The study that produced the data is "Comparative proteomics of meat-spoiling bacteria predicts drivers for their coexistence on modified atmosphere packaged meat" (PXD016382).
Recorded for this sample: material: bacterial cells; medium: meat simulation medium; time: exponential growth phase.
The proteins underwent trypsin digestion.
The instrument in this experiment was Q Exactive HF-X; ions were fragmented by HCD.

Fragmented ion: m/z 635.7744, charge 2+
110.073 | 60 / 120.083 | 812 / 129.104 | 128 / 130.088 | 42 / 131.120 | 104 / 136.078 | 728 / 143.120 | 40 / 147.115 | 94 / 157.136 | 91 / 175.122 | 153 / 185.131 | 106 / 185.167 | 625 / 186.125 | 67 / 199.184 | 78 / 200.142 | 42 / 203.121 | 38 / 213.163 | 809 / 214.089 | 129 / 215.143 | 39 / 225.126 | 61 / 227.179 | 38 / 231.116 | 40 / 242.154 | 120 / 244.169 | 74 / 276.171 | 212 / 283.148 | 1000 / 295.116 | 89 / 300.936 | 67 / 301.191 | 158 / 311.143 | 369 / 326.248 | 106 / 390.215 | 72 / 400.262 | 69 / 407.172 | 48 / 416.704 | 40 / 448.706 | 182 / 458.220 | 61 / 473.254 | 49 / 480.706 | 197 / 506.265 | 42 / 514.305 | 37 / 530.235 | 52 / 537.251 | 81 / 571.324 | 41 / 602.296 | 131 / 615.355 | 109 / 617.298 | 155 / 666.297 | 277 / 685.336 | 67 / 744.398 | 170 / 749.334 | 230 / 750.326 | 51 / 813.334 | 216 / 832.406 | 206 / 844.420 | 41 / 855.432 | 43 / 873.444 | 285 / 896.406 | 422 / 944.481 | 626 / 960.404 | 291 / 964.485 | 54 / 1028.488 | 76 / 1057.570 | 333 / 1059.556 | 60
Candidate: FYFM(ox)EM(ox)NTR
Estimated confidence: 0.99
Modifications: oxidation on M4 and oxidation on M6
Formula: C56H79N13O17S2
Intensity explained: 48%
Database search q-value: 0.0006
Neutral mass: 1269.534 Da
Explained peaks: 120.083 [immonium F], 136.078 [immonium Y], 175.122 [y(1)], 276.171 [y(2)], 283.148 [a(2)], 311.143 [b(2)], 390.215 [y(3)], 407.172 [y(6) 2+], 448.706 [y(7)-CH4SO 2+], 473.254 [y(4)-CH4SO], 480.706 [y(7) 2+], 537.251 [y(4)], 602.296 [y(5)-CH4SO], 666.297 [y(5)], 749.334 [y(6)-CH4SO], 813.334 [y(6)], 896.406 [y(7)-CH4SO], 960.404 [y(7)]
Probable second peptide in the scan: VLIAEETNVGPK, 2+, precursor 635.36. Ions: 147.115 [y(1)], 213.163 [b(2)], 244.169 [y(2)], 301.191 [y(3)], 326.248 [b(3)], 400.262 [y(4)], 514.305 [y(5)], 615.355 [y(6)], 744.398 [y(7)], 873.444 [y(8)], 944.481 [y(9)], 1057.570 [y(10)]